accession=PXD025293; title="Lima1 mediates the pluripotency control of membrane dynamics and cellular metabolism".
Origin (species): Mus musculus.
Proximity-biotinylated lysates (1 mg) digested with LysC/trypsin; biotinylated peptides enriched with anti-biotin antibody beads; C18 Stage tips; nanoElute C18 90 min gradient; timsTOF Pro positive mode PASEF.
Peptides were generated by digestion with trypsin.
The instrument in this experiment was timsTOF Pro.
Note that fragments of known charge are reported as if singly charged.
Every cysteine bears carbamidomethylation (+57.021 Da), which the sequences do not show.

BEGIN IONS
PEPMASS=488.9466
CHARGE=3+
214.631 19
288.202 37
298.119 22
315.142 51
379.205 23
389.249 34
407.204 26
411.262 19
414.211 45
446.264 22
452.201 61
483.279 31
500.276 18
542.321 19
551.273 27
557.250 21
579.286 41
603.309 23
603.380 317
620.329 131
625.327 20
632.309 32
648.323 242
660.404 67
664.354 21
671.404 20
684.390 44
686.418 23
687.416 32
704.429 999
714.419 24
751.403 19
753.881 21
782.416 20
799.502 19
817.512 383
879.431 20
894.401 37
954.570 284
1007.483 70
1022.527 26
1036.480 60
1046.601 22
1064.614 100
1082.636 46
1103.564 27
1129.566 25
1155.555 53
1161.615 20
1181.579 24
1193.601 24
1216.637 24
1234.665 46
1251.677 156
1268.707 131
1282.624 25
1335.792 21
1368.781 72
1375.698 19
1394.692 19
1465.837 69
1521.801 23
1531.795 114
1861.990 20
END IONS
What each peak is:
288.202,y2 +LR
389.249,y3 +T
603.380,y5 +LT
704.429,y6 +T
817.512,y7 +I
954.570,y8 +H
1082.636,y9 +Q
1268.707,y10 +W
684.390,y11++ +V
648.323,b5
686.418,y6-H2O
799.502,y7-H2O
1064.614,y9-H2O
1251.677,y10-NH3
620.329,a5
315.142,internal-WQ
379.205,internal-QHI
414.211,internal-VWQ
452.201,internal-WQH
551.273,internal-VWQH
Interpretation: PVWQHITLTTLR - 99%
Modifications: none
Theoretical neutral mass: 1463.8249 Da
Precursor error: -4.7 ppm
Explained intensity: 69%
Cleavages seen: 9 of 11
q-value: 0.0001
Residues whose order the peaks leave open: L8-T9, L11-R12